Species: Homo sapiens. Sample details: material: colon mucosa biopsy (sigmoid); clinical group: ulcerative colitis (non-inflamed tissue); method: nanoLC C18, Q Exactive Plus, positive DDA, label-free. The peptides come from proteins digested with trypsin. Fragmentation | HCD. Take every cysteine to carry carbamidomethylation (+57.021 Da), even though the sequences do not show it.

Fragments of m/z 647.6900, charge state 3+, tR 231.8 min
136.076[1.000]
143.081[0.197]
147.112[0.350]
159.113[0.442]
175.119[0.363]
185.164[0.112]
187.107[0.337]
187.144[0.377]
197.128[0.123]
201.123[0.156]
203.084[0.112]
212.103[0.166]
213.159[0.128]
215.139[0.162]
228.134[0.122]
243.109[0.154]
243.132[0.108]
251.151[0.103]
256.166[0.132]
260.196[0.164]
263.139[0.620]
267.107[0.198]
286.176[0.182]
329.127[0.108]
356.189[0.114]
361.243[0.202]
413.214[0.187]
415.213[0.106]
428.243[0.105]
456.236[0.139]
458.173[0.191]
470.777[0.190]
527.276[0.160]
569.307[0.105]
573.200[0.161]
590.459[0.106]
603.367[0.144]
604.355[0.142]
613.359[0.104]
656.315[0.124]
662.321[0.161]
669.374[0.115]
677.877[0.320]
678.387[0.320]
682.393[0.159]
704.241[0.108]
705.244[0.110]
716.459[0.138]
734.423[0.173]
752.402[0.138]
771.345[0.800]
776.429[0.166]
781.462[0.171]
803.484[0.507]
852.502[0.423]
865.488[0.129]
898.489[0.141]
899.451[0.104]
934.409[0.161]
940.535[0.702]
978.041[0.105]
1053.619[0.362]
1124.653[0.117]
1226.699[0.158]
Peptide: AAQ(deam)TTIETAIHSLIETLK
Chance of being right: 0.80
Alternatives: AAQTTIETAIHSLIETLK selected as M+1 (0.15)
Fragment matches for the first candidate: 147.112 y1, 260.196 y2, 361.243 y3, 603.367 y5, 716.459 y6, 803.484 y7, 940.535 y8, 470.777 y8^2+, 1053.619 y9, 1124.653 y10, 613.359 y11^2+, 677.877 y12^2+, 734.423 y13^2+, 143.081 b2, 604.355 y11-H2O^2+, 669.374 y12-NH3^2+, 776.429 y14-NH3^2+, 286.176 int. TAI